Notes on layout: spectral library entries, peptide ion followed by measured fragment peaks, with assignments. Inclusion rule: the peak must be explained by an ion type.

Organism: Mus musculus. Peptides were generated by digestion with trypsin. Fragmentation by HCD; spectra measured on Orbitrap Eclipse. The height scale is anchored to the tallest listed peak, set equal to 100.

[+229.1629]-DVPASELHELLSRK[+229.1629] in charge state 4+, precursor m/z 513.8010
110.071 49 imm. H
197.128 3 VP internal
201.123 4 LS internal
215.139 6 EL-CO internal
217.082 3 SE internal
223.155 4 LH-CO internal
230.170 60 tag ion
239.114 4 HE-CO internal
243.134 3 EL internal
249.098 3 HE-H2O internal
251.150 6 LH internal
267.109 11 HE internal
345.197 49 b1
362.182 6 ELH-H2O internal
366.750 3 y4²⁺
371.231 19 y7³⁺
376.275 19 y1
380.193 7 ELH internal
414.291 2 y5-H2O²⁺
416.270 25 a2
423.292 18 y5²⁺
444.265 100 b2
478.808 3 y6-H2O²⁺
487.813 36 y6²⁺
493.276 2 LHEL internal
541.318 8 b3
547.830 4 y7-NH3²⁺
556.342 49 y7²⁺
584.361 8 a4
602.382 11 y3-NH3
604.311 3 b9²⁺
604.377 3 y8-NH3²⁺
612.355 26 b4
612.884 14 y8²⁺
671.392 5 a5
677.405 6 y9²⁺
681.376 10 b5-H2O
699.386 17 b5
712.415 3 y10-NH3²⁺
715.465 8 y4-NH3
720.921 10 y10²⁺
721.423 14 y10²⁺ 13C
732.493 3 y4
756.440 5 y11²⁺
756.941 5 y11²⁺ 13C
800.434 9 a6
810.418 5 b6-H2O
828.429 26 b6
828.549 7 y5-NH3
845.576 3 y5
941.512 8 b7
974.618 6 y6
Reliability: 99%

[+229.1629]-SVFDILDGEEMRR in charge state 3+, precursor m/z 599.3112
112.087 4 imm. R-NH3
120.081 15 imm. F
158.092 4 y1-NH3
159.076 4 GE-CO internal
175.119 33 y1
187.071 5 GE internal
199.180 3 IL-CO internal
201.123 6 DI-CO internal
227.175 2 IL internal
229.118 3 DI internal
230.170 35 tag ion
231.634 13 y3²⁺
263.103 5 FD internal
289.207 4 a1
296.155 6 y4²⁺
314.193 3 y2-NH3
317.202 17 b1
362.171 3 VFD internal
388.275 7 a2
389.187 39 y6²⁺
398.260 3 b2-H2O
416.270 24 b2
431.140 2 DGEE internal
445.234 7 y3-NH3
559.784 9 y9²⁺
560.286 10 y9²⁺ 13C
563.338 11 b3
574.276 10 y4-NH3
591.302 2 y4
678.365 100 b4
760.340 8 y6-NH3
777.366 7 y6
791.448 16 b5
875.366 10 y7-NH3
892.393 4 y7
988.453 5 y8-NH3
1019.558 6 b7
Reliability: 99%

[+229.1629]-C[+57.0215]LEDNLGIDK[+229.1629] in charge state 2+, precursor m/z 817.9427
228.134 2 NL internal
230.077 2 DN internal
230.170 100 tag ion
243.134 1 LE internal
341.109 1 EDN-H2O internal
358.161 1 LED internal
359.119 1 EDN internal
359.249 2 y1-NH3
362.206 30 a1
376.276 60 y1
390.201 53 b1
472.204 1 LEDN internal
474.277 2 y2-NH3
475.290 11 a2
491.302 18 y2
503.285 16 b2
604.333 7 a3
604.386 6 y3
632.327 18 b3
661.408 22 y4
729.344 1 b4-H2O
747.354 52 b4
774.492 8 y5
808.941 1 prec-H2O²⁺
809.431 2 prec-NH3²⁺
833.402 5 a5
843.387 1 b5-H2O
844.372 1 b5-NH3
861.397 39 b5
871.508 3 y6-NH3
888.535 13 y6
946.486 9 a6
974.481 11 b6
1003.562 6 y7
1014.476 2 b7-NH3
1031.502 20 b7
1116.591 4 a8
1132.604 5 y8
1144.586 5 b8
1242.590 1 b9-NH3
1245.687 5 y9
1259.613 11 b9
Reliability: 99%

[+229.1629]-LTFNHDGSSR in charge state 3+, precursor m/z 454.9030
110.071 100 imm. H
112.087 4 imm. R-NH3
120.081 28 imm. F
158.092 16 y1-NH3
173.055 3 DG internal
175.119 26 y1
230.170 77 tag ion
242.077 3 DGS-H2O internal
245.124 12 y2-NH3
252.109 3 NH internal
253.093 9 HD internal
260.088 3 DGS internal
262.151 5 y2
315.259 22 a1
329.649 5 y6²⁺
332.156 4 y3-NH3
343.254 40 b1
349.183 5 y3
388.193 8 y4-H2O
389.178 5 y4-NH3
406.204 64 y4
413.226 4 b5-NH3²⁺
416.307 9 a2
426.291 9 b2-H2O
444.301 48 b2
470.740 3 b6-NH3²⁺
503.219 5 y5-H2O
504.205 4 y5-NH3
521.231 33 y5
563.375 15 a3
573.359 6 b3-H2O
591.370 17 b3
658.289 4 y6
677.417 9 a4
705.412 18 b4
772.333 2 y7
Reliability: 99%